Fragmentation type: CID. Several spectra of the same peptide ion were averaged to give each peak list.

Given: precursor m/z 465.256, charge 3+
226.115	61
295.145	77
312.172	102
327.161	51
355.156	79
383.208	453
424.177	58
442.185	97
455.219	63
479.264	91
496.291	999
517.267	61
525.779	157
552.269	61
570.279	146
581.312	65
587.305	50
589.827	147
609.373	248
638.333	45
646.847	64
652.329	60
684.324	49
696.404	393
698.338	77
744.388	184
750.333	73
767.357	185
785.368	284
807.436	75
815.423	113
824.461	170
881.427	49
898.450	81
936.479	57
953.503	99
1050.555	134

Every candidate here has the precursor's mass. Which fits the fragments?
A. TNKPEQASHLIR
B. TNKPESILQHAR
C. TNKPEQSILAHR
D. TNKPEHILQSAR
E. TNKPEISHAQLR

C; TNKPEQSILAHR. Matched ions (b and y): 9 for A, 8 for B, 15 for C, 7 for D and 7 for E.

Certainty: confident, 99%
Peak labels: y2-NH3 (295.145), y2 (312.172), b3-NH3 (327.161), int(PEQ) (355.156), y3 (383.208), int(PEQS) (442.185), y4-NH3 (479.264), y4 (496.291), y9-NH3²⁺ (517.267), y9²⁺ (525.779), b5-H2O (552.269), b5 (570.279), y10-NH3²⁺ (581.312), y10²⁺ (589.827), y5 (609.373), y11-NH3²⁺ (638.333), y11²⁺ (646.847), y6 (696.404), b6 (698.338), b7-H2O (767.357), b7 (785.368), y7-NH3 (807.436), y7 (824.461), b8-NH3 (881.427), b8 (898.450), y8-NH3 (936.479), y8 (953.503), y9 (1050.555)